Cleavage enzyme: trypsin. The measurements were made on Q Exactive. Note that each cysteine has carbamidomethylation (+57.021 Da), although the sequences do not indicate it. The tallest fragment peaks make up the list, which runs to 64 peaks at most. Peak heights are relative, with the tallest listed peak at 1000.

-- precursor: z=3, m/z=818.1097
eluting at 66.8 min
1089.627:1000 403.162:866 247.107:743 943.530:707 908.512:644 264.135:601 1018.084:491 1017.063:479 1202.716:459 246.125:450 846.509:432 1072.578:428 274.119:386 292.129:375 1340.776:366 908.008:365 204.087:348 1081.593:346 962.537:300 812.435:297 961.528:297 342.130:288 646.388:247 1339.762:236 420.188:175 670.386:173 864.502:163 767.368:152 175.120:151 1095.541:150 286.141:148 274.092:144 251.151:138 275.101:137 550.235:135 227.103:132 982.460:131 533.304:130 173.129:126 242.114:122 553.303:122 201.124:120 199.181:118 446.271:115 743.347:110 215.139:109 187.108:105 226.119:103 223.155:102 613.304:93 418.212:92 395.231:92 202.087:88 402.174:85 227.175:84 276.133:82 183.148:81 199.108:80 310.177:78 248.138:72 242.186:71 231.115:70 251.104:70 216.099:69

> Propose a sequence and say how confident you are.
QYQFASGAFLHIKDTVLSALSR
Est. probability: 99%

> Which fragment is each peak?
1089.627  y10+
403.162  b3-NH3+
943.530  y18++
908.512  y17++ isotope
264.135  a2+
1017.063  y19++
1202.716  y11+
846.509  y8+
1072.578  y20-NH3++
274.119  b2-H2O+
292.129  b2+
1340.776  y12+ isotope
908.008  y17++
962.537  y9+ isotope
812.435  p-NH3+++
961.528  y9+
646.388  y6+
1339.762  y12+
420.188  b3+
670.386  y12++
864.502  y16++
175.120  y1+
1095.541  b10-H2O+
251.151  internal LH
275.101  b2-NH3+
550.235  b4-NH3+
533.304  y5+
173.129  internal TV-CO
201.124  internal TV
446.271  y4+
223.155  internal LH-CO
402.174  b3-H2O+
276.133  internal QF
248.138  internal QF-CO
242.186  internal IK
216.099  internal ASG

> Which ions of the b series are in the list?
b2 and b3.

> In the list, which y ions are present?
y1, y4, y5, y6, y8, y9, y10, y11, y12, y16, y17, y18 and y19.

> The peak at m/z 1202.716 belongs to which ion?
Ion y11+ is the peak at m/z 1202.716: the last 11 residues (IKDTVLSALSR), charge 1+.